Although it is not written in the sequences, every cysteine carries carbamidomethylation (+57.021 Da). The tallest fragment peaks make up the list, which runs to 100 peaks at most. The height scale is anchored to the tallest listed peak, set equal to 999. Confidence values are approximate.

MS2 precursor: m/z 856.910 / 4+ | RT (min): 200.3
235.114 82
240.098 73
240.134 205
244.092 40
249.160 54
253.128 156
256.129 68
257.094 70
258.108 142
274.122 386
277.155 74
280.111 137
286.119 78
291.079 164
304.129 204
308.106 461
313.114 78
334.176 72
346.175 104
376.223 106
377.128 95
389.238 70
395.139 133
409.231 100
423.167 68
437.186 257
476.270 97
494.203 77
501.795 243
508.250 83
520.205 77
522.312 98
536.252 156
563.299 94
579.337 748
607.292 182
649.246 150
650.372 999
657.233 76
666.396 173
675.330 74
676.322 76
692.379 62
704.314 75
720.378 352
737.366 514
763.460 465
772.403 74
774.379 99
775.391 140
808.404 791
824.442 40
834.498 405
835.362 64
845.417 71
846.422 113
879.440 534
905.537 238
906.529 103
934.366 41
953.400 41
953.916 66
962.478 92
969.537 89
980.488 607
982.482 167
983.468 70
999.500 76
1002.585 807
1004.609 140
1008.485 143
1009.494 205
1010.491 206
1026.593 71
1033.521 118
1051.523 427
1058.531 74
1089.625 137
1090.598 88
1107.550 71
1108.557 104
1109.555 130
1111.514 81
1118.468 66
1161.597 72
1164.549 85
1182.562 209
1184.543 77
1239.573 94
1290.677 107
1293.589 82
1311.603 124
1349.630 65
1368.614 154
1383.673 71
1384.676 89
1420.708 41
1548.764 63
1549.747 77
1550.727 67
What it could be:
#1 FCSFDGANENVWHVLEVESNSPAALAGLRPH via the M+1 peak, toss-up
#2 FCSFDGANEN[Deamidated]VWHVLEVESNSPAALAGLRPH, long shot
#3 FCSFDGAN[Deamidated]ENVWHVLEVESNSPAALAGLRPH, long shot
#4 FCSFDGANENVWHVLEVESN[Deamidated]SPAALAGLRPH, long shot
Protein: Golgi reassembly-stacking protein 2 (GORASP2, Q9H8Y8); Position in protein: 102-132; Species: Homo sapiens
Fragment ions for the first candidate:
  253.128 y2
  409.231 y3
  522.312 y4
  579.337 y5
  650.372 y6
  763.460 y7
  834.498 y8
  905.537 y9
  1002.585 y10
  501.795 y10^2
  1089.625 y11
  1290.677 y13
  824.442 y16^2
  1010.491 y28^3
  308.106 b2
  395.139 b3
  657.233 b5
  953.400 b16^2
  1549.747 y29-H2O^2
  377.128 b3-H2O
  280.111 a2
  240.134 internal-PAA
  244.092 internal-DGA
  256.129 internal-SPA

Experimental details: Derived from Homo sapiens. Sample details: strain: OVISE; material: cultured cells; genotype: ARID1A mutant with tet-inducible wild-type ARID1A; treatment: doxycycline (ARID1A induction); dose: 1 µg/ml; time: 96 h; medium: RPMI 1640 with 10% fetal calf serum. Fragmentation: HCD.